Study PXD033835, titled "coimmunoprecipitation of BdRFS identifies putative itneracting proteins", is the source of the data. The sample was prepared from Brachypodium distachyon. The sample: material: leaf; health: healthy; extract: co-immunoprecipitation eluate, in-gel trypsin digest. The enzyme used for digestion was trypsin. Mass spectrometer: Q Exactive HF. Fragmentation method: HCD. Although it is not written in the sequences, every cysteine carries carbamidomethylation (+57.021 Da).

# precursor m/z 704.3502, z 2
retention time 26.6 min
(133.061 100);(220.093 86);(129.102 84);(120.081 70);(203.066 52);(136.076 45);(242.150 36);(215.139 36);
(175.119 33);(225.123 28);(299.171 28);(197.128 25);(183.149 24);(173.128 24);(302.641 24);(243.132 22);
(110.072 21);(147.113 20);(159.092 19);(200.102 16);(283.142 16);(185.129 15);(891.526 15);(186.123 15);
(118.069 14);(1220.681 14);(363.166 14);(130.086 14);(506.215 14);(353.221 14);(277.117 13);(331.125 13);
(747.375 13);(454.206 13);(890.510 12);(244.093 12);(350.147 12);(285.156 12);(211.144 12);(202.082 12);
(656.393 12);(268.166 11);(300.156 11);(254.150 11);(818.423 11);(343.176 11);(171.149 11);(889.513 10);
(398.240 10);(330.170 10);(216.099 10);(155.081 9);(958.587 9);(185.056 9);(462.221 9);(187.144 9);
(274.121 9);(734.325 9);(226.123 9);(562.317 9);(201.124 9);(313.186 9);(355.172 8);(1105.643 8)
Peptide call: IQGVWYAQLESN (confident)
Molecular formula: C64H94N16O20
Precursor error: +2.0 ppm
Share of listed intensity explained: 39%
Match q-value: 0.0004
Measured neutral mass: 1406.686 Da
Order taken from the database: I1-Q2, W5-Y6, L9-E10
Peaks accounted for:
* 133.061 = y(1)
* 220.093 = y(2)
* 203.066 = y(2)-NH3
* 136.076 = imm. Y
* 242.150 = b(2)
* 225.123 = b(2)-NH3
* 299.171 = b(3)
* 159.092 = imm. W
* 363.166 = YAQ internal
* 331.125 = y(3)-H2O
* 747.375 = b(6)
* 285.156 = QGV internal
* 202.082 = y(2)-H2O
* 818.423 = b(7)
* 343.176 = GVW internal
* 398.240 = b(4)
* 462.221 = y(4)
* 313.186 = AQL internal